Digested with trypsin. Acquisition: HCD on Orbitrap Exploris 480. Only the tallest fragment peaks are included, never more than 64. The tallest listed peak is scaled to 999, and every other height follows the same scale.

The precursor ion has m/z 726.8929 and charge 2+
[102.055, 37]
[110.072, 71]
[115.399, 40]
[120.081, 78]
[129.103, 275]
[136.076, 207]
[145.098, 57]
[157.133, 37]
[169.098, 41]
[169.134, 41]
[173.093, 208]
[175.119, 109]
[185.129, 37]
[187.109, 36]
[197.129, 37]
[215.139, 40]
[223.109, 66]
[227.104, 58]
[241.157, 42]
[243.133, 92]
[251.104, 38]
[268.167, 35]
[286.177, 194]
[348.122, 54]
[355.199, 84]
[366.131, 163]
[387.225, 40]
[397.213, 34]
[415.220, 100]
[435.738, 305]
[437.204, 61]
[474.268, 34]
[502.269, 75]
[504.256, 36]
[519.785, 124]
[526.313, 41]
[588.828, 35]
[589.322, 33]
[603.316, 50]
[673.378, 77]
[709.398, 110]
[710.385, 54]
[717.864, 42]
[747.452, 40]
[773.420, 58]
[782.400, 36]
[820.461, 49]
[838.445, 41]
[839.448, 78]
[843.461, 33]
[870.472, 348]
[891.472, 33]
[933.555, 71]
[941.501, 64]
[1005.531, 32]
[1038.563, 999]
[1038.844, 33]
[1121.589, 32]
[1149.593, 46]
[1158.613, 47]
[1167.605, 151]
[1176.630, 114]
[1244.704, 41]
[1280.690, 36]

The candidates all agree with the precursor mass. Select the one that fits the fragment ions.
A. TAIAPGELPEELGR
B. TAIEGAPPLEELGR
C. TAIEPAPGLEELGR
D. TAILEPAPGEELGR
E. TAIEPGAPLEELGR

Answer: C
How many b and y ions match? 7 for A, 10 for B, 14 for C, 7 for D and 11 for E.

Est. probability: 0.99
Peak annotations:
y1: 175.119
y4: 474.268
y5: 603.316
y7: 773.420
y8: 870.472
y8²⁺: 435.738
y9: 941.501
y10: 1038.563
y10²⁺: 519.785
y11: 1167.605
y12: 1280.690
b2: 173.093
b3: 286.177
b4: 415.220
y11-H2O: 1149.593
b3-H2O: 268.167
b4-H2O: 397.213
a2: 145.098
a4: 387.225
int. AI-CO: 157.133
int. PA: 169.098
int. AI: 185.129
int. IE-CO: 215.139
int. EP: 227.104
int. IE: 243.133
Imm-E: 102.055